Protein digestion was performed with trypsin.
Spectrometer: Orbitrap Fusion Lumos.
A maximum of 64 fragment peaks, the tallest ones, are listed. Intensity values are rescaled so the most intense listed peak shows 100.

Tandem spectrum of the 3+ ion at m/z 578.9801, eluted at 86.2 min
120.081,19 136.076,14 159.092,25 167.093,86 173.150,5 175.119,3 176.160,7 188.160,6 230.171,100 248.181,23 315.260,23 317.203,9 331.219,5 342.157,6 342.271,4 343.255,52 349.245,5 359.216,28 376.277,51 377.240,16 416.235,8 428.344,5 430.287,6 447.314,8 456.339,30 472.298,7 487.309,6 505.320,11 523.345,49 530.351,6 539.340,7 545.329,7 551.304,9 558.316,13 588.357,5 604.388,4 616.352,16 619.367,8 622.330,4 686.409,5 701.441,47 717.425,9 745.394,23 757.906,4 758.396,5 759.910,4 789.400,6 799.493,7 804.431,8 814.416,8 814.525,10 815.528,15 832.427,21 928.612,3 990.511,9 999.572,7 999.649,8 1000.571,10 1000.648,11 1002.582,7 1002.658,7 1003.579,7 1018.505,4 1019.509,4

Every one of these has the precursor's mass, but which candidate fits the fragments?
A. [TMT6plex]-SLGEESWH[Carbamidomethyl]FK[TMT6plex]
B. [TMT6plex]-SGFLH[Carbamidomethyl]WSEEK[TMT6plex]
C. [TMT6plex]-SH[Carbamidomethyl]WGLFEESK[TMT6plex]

A fits best. b and y ions matched to peaks: 11 for A, 3 for B and 2 for C.

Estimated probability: 90%
Fragment ions: 120.081 imm(F) | 159.092 imm(W) | 230.171 intact tag | 317.203 b1 | 359.216 y3^2 | 376.277 y1 | 430.287 b2 | 487.309 b3 | 523.345 y2 | 588.357 a4 | 616.352 b4 | 717.425 y3 | 745.394 b5 | 804.431 a6 | 814.416 b6-H2O | 832.427 b6 | 990.511 a7 | 1018.505 b7 | 1019.509 b7 13C